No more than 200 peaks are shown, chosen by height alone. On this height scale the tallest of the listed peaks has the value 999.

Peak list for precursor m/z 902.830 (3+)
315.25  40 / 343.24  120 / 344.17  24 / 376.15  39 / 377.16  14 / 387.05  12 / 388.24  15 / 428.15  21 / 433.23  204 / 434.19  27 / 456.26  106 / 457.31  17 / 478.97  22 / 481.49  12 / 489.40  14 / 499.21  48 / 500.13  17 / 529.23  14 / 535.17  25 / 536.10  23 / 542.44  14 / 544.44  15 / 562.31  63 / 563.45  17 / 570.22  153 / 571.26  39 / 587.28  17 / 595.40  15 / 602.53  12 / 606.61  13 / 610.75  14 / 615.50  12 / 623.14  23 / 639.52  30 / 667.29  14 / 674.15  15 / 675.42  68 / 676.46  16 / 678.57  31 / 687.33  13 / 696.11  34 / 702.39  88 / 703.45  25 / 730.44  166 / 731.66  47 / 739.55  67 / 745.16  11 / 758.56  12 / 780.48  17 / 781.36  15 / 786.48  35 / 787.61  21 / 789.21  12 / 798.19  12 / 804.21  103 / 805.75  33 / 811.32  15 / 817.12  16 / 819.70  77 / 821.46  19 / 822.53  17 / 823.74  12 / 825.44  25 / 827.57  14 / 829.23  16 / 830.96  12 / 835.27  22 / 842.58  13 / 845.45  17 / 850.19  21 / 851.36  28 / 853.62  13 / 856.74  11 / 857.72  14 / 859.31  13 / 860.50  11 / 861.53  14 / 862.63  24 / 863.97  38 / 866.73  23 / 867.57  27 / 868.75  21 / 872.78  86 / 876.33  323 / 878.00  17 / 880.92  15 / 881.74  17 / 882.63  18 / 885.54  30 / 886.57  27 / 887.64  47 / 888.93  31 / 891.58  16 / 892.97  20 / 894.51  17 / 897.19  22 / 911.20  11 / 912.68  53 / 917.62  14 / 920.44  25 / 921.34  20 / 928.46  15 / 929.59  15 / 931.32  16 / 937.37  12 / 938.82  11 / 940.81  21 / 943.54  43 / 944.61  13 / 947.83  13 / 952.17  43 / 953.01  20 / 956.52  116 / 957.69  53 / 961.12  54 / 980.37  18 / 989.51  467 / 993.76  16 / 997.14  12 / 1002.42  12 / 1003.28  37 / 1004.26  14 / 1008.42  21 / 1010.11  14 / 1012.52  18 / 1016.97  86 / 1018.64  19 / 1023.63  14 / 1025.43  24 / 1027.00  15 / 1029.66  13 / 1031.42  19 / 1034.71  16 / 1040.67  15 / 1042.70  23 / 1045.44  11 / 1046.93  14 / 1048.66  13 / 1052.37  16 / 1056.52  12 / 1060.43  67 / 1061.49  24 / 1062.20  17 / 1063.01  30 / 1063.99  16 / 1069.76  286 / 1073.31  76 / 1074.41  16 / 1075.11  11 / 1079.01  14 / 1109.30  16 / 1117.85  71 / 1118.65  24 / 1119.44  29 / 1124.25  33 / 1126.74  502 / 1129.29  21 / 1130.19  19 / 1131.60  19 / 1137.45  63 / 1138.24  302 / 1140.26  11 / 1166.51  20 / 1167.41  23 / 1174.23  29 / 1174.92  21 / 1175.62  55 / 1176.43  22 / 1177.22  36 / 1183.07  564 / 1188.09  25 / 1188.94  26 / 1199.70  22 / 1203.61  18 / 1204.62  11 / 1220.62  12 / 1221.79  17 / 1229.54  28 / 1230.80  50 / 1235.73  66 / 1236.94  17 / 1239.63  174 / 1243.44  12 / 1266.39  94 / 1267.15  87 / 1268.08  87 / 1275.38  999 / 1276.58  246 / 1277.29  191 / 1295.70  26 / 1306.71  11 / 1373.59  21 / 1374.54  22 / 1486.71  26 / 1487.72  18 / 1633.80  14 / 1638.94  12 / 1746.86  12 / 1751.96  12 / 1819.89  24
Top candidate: [TMT6plex]-LINC[Carbamidomethyl]PELC[Carbamidomethyl]SGLFIREIEGK[TMT6plex] (prob. 0.99)
Share of listed intensity explained: 33%
Protein match: Polyamine N-acetyltransferase 1 (PAA1, Q12447)
Order taken from the database: P5-E6, L7-C8, S9-G10, F12-R14
Assigned peaks: y1 376.15, y2 433.23, y3 562.31, y4 675.42, y5 804.21, y11++ 739.55, y13++ 876.33, y15++ 989.51, y18++ 1183.07, b1 343.24, b2 456.26, b3 570.22, b4 730.44, b6 956.52, b8 1229.54, b10 1373.59, b11 1486.71, b14++ 952.17, b15++ 1016.97, y5-H2O 786.48, a1 315.25, a4 702.39, y1 iso1 377.16, y2 iso1 434.19, b2 iso1 457.31, y3 iso1 563.45, b3 iso1 571.26, y4 iso1 676.46, y5-H2O iso1 787.61, b6 iso1 957.69, b10 iso1 1374.54, b11 iso1 1487.72

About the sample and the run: The sample was taken from Saccharomyces cerevisiae. Fragment m/z values are accurate only to about 0.5.